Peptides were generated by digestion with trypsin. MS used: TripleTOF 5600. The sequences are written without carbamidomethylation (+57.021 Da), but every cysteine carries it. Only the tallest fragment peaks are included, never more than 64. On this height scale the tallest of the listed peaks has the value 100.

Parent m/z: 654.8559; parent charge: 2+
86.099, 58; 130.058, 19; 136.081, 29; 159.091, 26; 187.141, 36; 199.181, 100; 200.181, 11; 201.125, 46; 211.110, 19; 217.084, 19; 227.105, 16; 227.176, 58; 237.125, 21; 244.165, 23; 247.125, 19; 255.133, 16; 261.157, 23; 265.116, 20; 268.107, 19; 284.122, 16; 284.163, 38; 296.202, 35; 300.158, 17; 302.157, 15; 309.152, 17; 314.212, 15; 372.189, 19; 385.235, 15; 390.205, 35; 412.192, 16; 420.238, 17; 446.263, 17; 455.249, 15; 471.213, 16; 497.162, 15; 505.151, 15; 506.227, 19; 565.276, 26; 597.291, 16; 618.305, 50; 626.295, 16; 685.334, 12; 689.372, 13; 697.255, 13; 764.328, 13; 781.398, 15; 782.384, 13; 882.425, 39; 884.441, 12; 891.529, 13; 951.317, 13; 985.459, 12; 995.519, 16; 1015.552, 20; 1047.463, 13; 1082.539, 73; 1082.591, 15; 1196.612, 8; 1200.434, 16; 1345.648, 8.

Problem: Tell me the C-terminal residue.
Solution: K, lysine.

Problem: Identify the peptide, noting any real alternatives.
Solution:
  LLSLTYIDENK	almost certain, 99%

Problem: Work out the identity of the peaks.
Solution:
a(2)	199.181
y(9)	1082.539
b(2)	227.176
imm L/I	86.099
y(5)	618.305
y(7)	882.425
b(3)-H2O	296.202
y(3)	390.205
y(2)	261.157
y(3)-H2O	372.189
y(8)	995.519
b(3)	314.212

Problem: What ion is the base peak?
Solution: The peak at m/z 199.181 is the ion a(2), which here means the first 2 residues (LL), charge 1+, minus CO.

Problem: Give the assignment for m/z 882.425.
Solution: m/z 882.425 corresponds to y(7), i.e. the last 7 residues (TYIDENK), charge 1+.

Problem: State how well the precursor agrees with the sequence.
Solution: We calculate m/z 654.8559, so the error is 0.0 ppm.